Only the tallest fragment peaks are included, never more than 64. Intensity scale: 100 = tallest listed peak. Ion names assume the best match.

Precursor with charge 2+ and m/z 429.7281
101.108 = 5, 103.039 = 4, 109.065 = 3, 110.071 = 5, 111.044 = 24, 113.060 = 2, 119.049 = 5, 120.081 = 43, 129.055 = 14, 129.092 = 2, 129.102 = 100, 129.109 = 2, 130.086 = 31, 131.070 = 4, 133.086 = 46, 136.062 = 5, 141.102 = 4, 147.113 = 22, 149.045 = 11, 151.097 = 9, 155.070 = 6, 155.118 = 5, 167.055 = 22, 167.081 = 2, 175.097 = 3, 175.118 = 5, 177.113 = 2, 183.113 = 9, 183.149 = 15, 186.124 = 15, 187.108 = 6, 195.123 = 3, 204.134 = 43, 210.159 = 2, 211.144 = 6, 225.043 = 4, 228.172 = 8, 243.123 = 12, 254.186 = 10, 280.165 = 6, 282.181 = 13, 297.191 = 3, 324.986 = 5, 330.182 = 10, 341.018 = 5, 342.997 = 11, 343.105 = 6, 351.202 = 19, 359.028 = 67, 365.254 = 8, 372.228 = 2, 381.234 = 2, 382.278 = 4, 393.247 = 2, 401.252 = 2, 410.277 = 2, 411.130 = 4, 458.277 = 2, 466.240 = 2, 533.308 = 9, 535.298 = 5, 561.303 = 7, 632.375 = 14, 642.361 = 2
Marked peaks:
a1 101.11
immonium F 120.08
y1-H2O 129.10
y1-NH3 130.09
y1 147.11
y2-H2O 186.12
y2-NH3 187.11
y2 204.13
b2-H2O 210.16
b2-NH3 211.14
b2 228.17
b3-H3PO4 297.19
y3 351.20
b4-H3PO4 410.28
y5-H3PO4 533.31
y6-H3PO4 632.38
Rank 1: KVS(ph)LFGK
Estimated confidence: 99%
Other possibilities: none
Modifications: phosphorylation on S3
Chemical formula: C37H64N9O12P
Mass error: +0.5 ppm
Matched intensity: 45%
Cleavages seen: 4 of 6
Protein match: Kinetochore protein NDC80 homolog (NDC80, O14777)
Location: 53-59
Organism: Homo sapiens
Order not fixed by the main ion series: K1-V2, S3-L4

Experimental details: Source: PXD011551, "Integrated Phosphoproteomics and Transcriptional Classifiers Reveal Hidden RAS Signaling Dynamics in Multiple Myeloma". The origin of the sample is Homo sapiens. The sample: health: multiple myeloma; strain: MM.1S; extract: phosphopeptide enrichment (Fe3+-IMAC). The proteins were cleaved with trypsin. Mass spectrometer Q Exactive Plus, fragmentation HCD.